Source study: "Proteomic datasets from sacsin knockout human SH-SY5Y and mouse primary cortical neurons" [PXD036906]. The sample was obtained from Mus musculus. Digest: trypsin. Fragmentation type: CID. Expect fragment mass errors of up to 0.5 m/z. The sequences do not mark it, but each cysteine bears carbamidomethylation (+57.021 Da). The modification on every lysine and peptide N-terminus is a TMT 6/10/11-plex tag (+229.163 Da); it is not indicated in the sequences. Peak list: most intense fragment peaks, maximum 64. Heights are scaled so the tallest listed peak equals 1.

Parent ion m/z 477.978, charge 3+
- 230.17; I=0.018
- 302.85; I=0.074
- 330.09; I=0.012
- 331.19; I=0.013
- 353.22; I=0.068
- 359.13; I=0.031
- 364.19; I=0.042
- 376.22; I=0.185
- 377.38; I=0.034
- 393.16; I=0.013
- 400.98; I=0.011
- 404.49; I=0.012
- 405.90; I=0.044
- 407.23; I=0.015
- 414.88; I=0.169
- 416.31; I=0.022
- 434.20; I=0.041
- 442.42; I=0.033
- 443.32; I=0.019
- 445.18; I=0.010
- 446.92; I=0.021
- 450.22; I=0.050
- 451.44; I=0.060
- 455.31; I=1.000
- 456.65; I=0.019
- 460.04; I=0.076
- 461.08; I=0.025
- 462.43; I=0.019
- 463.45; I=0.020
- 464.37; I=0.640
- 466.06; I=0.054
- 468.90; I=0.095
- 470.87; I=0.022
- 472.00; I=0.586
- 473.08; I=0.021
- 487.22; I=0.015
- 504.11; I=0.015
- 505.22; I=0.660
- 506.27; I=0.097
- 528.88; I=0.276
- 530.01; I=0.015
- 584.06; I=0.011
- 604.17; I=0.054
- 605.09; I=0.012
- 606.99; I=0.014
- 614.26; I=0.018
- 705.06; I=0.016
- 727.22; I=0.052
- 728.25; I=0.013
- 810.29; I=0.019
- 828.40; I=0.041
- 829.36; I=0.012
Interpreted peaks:
ion	m/z
y1	376.22
y2	505.22
y3	604.17
y4^2	353.22
b5	727.22
b5^2	364.19
b6	828.40
b6^2	414.88
b7^2	464.37
b8^2	528.88
y1-NH3	359.13
b7-H2O^2	455.31
p-H2O^3	472.00
y1 iso1	377.38
y2 iso1	506.27
y3 iso1	605.09
b5 iso1	728.25
b6 iso1	829.36
Putative peptide: SLALLTVEK (0.99)
Modifications: only the fixed ones
Formula: C60[13C]8H120N12[15N]2O18
Matched intensity: 81%
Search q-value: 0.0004
Source protein: Ubiquitin carboxyl-terminal hydrolase 19 (Usp19, Q3UJD6)
Protein positions: 264-272